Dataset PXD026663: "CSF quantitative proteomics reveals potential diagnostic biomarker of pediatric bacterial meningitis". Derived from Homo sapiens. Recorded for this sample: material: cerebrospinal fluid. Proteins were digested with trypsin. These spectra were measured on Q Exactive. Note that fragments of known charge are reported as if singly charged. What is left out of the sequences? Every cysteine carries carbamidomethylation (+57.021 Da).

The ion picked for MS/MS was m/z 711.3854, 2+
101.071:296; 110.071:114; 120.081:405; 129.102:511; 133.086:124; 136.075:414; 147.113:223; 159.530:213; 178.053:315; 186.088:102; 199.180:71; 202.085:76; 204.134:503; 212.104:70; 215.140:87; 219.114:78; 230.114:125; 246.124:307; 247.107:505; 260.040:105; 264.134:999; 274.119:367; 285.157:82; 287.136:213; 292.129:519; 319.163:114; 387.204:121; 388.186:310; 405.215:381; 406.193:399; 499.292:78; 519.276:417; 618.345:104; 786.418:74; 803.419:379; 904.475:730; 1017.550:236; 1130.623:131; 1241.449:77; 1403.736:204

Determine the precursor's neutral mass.
The expression (m/z − 1.00728) × 2 evaluates to 1420.756 Da.

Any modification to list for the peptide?
Negative.

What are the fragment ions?
- 101.071: a(1)+
- 129.102: y(1)-H2O+
- 136.075: imm Y
- 147.113: y(1)+
- 186.088: int(GQ)
- 204.134: y(2)+
- 215.140: int(LT)
- 264.134: a(2)+
- 274.119: b(2)-H2O+
- 285.157: int(GQV)
- 287.136: int(TGQ)
- 292.129: b(2)+
- 319.163: y(3)+
- 387.204: b(3)-H2O+
- 388.186: b(3)-NH3+
- 405.215: b(3)+
- 406.193: y(4)+
- 519.276: y(5)+
- 618.345: y(6)+
- 786.418: b(7)-H2O+
- 803.419: y(8)+
- 904.475: y(9)+
- 1017.550: y(10)+
- 1130.623: y(11)+

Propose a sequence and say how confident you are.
{"QYLLTGQVLSDGK": "99%"}

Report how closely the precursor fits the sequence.
m/z (calc) = 711.3854; error = 0.0 ppm.

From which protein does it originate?
Metalloproteinase inhibitor 4 (TIMP4, Q99727), residues 113 to 125.

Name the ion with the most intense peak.
That's a(2)+ at m/z 264.134, in other words the first 2 residues (QY), charge 1+, minus CO.